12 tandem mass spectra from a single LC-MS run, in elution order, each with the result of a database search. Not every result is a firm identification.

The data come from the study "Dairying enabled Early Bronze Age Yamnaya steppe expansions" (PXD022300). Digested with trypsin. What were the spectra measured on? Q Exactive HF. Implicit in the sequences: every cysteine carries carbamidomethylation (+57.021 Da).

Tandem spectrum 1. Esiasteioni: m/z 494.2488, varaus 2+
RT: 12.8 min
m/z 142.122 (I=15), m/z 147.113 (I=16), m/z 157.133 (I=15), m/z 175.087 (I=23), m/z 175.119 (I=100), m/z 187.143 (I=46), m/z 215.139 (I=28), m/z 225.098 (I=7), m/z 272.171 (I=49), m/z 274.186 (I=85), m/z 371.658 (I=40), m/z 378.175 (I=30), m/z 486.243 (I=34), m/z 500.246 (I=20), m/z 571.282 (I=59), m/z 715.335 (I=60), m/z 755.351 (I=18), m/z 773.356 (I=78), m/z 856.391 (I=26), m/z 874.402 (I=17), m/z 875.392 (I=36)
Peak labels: no ion series assigned
Peptide: unknown

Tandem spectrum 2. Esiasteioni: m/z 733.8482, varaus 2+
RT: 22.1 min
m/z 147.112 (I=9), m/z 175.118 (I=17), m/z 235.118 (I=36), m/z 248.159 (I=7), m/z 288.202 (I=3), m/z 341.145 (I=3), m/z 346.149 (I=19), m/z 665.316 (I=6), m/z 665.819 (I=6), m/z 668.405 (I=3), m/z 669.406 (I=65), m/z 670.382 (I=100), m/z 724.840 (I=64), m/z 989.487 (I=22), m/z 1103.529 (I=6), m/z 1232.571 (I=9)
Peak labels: 147.11 -> y1 | 248.16 -> y2 | 989.49 -> y9 | 1103.53 -> y10 | 1232.57 -> y11 | 665.32 -> y12 2+ | 235.12 -> b2 | 346.15 -> b3-H2O | 724.84 -> precursor-H2O 2+ | 341.15 -> internal PEN | 665.82 -> y12 2+ 13C
Peptide: HPENPPEEAFATK (98%)

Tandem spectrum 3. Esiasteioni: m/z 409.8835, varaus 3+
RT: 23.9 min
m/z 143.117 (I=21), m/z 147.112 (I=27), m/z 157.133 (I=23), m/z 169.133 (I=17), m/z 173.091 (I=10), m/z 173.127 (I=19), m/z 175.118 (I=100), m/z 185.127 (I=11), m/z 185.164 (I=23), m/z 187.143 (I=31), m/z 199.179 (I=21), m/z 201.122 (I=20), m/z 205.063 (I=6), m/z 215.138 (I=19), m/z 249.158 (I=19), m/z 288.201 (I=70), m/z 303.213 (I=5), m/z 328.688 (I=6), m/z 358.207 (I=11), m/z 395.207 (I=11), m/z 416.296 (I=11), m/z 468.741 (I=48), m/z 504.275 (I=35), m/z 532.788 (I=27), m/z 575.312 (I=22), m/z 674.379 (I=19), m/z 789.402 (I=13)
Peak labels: 175.12 -> y1 | 303.21 -> y2 | 416.30 -> y3 | 674.38 -> y5 | 789.40 -> y6 | 395.21 -> y6 2+ | 468.74 -> y7 2+ | 532.79 -> y8 2+ | 328.69 -> y5-H2O 2+
Peptide: YKFDEELKR (99%)

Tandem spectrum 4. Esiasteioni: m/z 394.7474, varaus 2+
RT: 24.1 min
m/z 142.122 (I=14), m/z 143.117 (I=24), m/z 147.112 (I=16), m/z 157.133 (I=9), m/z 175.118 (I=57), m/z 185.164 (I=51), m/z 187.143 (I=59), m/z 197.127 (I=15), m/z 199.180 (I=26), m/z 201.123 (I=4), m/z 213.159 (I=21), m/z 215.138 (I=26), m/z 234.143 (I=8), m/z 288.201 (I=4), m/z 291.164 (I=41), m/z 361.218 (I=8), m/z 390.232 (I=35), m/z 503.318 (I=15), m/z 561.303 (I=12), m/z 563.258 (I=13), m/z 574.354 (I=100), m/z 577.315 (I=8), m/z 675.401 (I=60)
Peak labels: 147.11 -> y1 | 234.14 -> y2 | 291.16 -> y3 | 390.23 -> y4 | 503.32 -> y5 | 574.35 -> y6 | 675.40 -> y7 | 215.14 -> b2 | 197.13 -> b2-H2O | 187.14 -> a2 | 185.16 -> internal LV-CO | 213.16 -> internal LV
Peptide: LTALVGSK (99%)

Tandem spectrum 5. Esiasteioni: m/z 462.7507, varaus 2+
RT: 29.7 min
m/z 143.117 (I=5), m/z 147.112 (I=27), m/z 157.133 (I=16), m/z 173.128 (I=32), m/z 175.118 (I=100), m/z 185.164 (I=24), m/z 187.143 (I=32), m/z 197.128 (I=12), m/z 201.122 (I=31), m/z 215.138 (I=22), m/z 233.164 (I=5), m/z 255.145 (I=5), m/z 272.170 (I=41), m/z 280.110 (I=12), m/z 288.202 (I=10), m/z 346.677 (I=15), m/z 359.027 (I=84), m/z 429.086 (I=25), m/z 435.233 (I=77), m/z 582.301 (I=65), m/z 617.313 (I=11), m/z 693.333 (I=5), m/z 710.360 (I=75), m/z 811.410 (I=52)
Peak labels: 175.12 -> y1 | 272.17 -> y2 | 435.23 -> y3 | 582.30 -> y4 | 710.36 -> y5 | 811.41 -> y6 | 215.14 -> b2 | 255.15 -> y2-NH3 | 693.33 -> y5-NH3 | 197.13 -> b2-H2O | 187.14 -> a2
Peptide: ITQFYPR (98%)

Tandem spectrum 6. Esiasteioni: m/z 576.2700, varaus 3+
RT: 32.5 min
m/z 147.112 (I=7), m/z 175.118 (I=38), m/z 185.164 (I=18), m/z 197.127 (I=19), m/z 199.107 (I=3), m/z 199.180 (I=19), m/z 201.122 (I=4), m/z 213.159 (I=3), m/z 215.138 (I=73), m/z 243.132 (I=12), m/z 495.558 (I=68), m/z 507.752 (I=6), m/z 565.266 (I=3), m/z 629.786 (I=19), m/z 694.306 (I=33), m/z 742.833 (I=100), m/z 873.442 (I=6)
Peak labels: 175.12 -> y1 | 507.75 -> y7 2+ | 565.27 -> y8 2+ | 629.79 -> y9 2+ | 694.31 -> y10 2+ | 742.83 -> y11 2+ | 495.56 -> y11 3+ | 243.13 -> b2 | 215.14 -> a2
Peptide: EIPEEDRDYYLER (99%)

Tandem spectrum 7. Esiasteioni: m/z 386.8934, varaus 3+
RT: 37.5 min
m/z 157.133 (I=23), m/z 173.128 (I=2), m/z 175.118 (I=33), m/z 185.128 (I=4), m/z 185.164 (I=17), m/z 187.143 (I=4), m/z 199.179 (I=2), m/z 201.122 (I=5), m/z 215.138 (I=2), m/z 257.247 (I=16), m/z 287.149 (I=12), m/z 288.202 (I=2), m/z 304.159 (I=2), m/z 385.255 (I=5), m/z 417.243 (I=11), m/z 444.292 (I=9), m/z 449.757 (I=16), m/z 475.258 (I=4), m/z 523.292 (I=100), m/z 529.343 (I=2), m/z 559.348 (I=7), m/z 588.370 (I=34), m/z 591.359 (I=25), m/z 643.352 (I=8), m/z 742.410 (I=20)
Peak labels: 175.12 -> y1 | 304.16 -> y2 | 417.24 -> y3 | 449.76 -> y7 2+ | 523.29 -> y8 2+ | 643.35 -> b5 | 742.41 -> b6
Peptide: LFRPEVLER (95%)

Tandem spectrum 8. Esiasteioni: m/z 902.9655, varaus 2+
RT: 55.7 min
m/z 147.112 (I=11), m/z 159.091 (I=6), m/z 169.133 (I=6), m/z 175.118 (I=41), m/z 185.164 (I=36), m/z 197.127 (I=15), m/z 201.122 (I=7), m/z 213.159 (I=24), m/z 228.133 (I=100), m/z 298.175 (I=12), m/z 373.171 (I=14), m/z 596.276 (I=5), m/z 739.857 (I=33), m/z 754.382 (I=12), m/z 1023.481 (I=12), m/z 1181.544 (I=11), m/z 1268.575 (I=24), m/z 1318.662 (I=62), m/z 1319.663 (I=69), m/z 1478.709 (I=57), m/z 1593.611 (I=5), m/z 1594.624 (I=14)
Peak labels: 175.12 -> y1 | 1023.48 -> y9 | 1181.54 -> y11 | 1268.58 -> y12 | 1478.71 -> y14 | 739.86 -> y14 2+ | 228.13 -> b2 | 169.13 -> internal VP-CO | 197.13 -> internal VP | 201.12 -> internal LS | 298.18 -> internal PLS
Peptide: LNVPLSSAAMDTVTETR (90%)

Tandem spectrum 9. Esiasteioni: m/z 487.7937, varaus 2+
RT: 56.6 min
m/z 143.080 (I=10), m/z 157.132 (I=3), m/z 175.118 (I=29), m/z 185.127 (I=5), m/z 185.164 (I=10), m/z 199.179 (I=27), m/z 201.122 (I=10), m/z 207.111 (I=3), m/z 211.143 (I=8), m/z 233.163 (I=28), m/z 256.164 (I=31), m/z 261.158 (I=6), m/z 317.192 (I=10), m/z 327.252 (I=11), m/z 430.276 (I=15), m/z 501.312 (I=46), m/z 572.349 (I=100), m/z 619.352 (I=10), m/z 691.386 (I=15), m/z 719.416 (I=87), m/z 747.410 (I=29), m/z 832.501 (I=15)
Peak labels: 175.12 -> y1 | 317.19 -> y3 | 430.28 -> y4 | 501.31 -> y5 | 572.35 -> y6 | 719.42 -> y7 | 832.50 -> y8 | 143.08 -> b2 | 256.16 -> b3 | 157.13 -> internal AL-CO | 185.13 -> internal AL | 233.16 -> internal LF-CO | 261.16 -> internal LF
Peptide: AALFAALAAR (99%)

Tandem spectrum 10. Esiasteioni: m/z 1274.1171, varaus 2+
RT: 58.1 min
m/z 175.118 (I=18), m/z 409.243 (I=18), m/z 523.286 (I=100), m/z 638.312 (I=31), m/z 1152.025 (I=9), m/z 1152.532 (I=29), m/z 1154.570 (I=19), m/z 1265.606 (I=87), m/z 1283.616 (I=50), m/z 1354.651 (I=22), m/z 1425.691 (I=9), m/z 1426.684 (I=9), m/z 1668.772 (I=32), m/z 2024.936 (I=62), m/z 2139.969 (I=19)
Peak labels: 409.24 -> y3 | 523.29 -> y4 | 638.31 -> y5 | 1154.57 -> b11 | 1283.62 -> b12 | 1354.65 -> b13 | 1425.69 -> b14 | 1668.77 -> b16 | 2024.94 -> b19 | 1265.61 -> precursor-NH3 2+ | 1426.68 -> b14 13C
Peptide: GMWGPRPTATVEAANEQLDNYVK (90%)

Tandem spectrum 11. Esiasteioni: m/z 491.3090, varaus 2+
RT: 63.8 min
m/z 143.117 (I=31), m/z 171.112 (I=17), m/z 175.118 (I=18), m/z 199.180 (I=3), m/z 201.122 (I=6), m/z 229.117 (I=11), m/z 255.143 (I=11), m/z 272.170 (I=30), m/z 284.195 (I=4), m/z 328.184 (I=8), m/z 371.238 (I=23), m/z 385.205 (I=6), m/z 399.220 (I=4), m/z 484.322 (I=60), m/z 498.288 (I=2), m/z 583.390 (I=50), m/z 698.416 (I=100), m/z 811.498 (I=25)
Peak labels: no ion series assigned
Peptide: no peptide assigned

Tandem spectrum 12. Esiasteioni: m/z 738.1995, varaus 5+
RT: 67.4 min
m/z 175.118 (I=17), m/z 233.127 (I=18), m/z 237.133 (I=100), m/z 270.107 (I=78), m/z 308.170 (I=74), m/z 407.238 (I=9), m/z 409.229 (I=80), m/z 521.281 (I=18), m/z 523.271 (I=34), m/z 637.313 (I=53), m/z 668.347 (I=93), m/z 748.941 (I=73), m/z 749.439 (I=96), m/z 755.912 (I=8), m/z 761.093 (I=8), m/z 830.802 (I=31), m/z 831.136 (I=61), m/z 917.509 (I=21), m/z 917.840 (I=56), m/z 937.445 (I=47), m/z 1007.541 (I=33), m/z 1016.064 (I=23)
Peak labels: 175.12 -> y1 | 409.23 -> y3 | 523.27 -> y4 | 637.31 -> y5 | 748.94 -> y13 2+ | 830.80 -> y22 3+ | 917.51 -> y24 3+ | 237.13 -> b2 | 308.17 -> b3 | 407.24 -> b4 | 521.28 -> b5 | 668.35 -> b6 | 937.45 -> b9 | 270.11 -> internal PGD | 749.44 -> y13 2+ 13C | 831.14 -> y22 3+ 13C | 917.84 -> y24 3+ 13C
Peptide: VHAVNFPGDPYPIHIDATFVPLRPGLIINNPHR (90%)